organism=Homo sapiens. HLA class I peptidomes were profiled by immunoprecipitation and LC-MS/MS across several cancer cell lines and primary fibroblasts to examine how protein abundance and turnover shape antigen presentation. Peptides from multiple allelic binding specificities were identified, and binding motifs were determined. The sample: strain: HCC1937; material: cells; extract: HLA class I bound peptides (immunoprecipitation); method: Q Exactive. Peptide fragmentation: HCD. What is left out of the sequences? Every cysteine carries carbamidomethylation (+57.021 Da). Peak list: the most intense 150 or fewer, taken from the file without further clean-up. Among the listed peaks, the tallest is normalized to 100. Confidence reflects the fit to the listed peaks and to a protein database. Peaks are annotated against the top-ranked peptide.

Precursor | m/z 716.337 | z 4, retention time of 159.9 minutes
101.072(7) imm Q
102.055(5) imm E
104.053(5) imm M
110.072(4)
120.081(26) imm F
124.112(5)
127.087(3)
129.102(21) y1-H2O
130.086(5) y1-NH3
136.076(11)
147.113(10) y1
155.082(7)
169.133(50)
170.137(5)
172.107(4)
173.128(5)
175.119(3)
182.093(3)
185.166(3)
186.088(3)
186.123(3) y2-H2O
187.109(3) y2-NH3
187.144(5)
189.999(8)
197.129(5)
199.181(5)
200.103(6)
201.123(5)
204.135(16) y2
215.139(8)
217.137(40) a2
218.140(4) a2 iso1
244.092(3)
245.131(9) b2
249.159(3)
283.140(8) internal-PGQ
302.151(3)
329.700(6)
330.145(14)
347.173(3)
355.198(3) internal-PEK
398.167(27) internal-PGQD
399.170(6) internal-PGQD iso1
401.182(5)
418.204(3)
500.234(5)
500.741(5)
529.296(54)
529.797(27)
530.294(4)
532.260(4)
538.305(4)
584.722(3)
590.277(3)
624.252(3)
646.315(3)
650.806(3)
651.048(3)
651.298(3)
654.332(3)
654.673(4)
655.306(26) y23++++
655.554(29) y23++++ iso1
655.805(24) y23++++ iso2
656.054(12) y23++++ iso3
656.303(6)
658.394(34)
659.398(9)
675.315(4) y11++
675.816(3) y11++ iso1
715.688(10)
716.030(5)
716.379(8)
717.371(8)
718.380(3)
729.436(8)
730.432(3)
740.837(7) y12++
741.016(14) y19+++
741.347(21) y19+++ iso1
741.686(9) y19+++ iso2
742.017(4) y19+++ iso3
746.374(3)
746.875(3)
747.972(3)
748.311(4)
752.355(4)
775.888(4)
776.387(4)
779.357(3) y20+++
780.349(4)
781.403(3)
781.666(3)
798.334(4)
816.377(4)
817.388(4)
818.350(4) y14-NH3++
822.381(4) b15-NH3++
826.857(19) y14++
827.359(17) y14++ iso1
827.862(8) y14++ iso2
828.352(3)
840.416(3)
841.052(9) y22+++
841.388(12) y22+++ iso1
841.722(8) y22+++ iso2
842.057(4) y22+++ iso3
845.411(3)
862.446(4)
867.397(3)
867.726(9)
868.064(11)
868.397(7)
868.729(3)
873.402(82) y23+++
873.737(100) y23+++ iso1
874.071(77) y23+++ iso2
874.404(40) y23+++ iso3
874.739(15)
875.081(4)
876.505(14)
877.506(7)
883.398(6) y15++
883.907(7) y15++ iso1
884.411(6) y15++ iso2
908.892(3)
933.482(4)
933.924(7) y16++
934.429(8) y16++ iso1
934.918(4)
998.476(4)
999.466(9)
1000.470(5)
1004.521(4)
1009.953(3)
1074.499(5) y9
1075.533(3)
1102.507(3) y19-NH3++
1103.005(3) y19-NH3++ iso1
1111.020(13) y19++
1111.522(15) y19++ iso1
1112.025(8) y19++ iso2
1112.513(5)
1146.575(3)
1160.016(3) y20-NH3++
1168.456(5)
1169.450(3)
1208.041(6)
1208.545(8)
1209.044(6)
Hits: {"LMPGQDPEKTIGDMFQNQDRNQDGK": "99%"}
Share of listed intensity explained: 57%; Backbone bonds with an ion: 12 of 24; From protein: Peptidyl-prolyl cis-trans isomerase FKBP10 (FKBP10, Q96AY3); Position in protein: 537-561; Measured neutral mass: 2861.319 Da